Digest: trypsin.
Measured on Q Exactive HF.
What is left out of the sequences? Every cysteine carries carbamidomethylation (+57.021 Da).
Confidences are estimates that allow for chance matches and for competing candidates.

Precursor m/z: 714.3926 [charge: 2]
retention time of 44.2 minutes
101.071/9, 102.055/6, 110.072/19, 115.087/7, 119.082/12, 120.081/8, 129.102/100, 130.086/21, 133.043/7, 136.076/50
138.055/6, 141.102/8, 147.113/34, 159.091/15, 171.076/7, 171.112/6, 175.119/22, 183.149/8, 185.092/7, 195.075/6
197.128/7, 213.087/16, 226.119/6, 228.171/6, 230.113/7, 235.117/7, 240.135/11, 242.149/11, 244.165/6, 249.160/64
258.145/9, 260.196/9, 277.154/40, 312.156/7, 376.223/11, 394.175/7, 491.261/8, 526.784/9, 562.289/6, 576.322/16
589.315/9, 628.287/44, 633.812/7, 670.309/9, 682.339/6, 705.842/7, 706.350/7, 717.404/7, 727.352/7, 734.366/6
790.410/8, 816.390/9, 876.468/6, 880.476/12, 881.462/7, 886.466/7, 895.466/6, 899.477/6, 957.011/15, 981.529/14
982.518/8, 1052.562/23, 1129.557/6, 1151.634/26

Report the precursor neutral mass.
Neutral mass: 1426.771 Da; formula: (m/z − 1.00728) × 2.

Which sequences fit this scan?
- YIVATYKVDVEK, confident

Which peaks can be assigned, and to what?
147.113 is y1, 589.315 is y5, 717.404 is y6, 880.476 is y7, 981.529 is y8, 491.261 is y8²⁺, 1052.562 is y9, 526.784 is y9²⁺, 1151.634 is y10, 576.322 is y10²⁺, 277.154 is b2, 376.223 is b3, 129.102 is y1-H2O, 130.086 is y1-NH3, 258.145 is y2-H2O, 249.160 is a2, 171.112 is internal-VA, 228.171 is internal-KV, 102.055 is immonium E, 136.076 is immonium Y